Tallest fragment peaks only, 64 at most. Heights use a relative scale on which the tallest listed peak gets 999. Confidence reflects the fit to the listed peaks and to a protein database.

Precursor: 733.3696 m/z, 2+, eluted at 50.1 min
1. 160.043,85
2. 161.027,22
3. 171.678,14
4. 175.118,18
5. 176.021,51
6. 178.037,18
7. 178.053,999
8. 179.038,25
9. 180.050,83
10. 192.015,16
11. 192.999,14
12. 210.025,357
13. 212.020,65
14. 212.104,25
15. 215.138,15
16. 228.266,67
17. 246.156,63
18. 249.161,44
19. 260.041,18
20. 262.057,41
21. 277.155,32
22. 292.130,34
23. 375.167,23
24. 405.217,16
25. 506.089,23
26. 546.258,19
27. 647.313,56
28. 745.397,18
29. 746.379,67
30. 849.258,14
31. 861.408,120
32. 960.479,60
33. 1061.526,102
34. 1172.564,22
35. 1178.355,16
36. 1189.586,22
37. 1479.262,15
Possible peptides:
* IYQTVDVTANDAR: 0.99
Chemical formula: C62H100N18O23 | Monoisotopic mass: 1464.7209 Da | Precursor error: +2.6 ppm | Explained intensity: 24% | Bond coverage: 9 of 12 | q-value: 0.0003 | Precursor neutral mass: 1464.725 Da
Identified fragments: {"175.118": "y1+", "246.156": "y2+", "249.161": "a2+", "277.155": "b2+", "405.217": "b3+", "546.258": "y5+", "647.313": "y6+", "746.379": "y7+", "861.408": "y8+", "960.479": "y9+", "1061.526": "y10+", "1172.564": "y11-NH3+", "1189.586": "y11+"}

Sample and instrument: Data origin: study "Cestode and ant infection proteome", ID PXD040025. Biological source: Temnothorax nylanderi. Proteolysis: trypsin. Spectra from Q Exactive HF, fragmentation method HCD.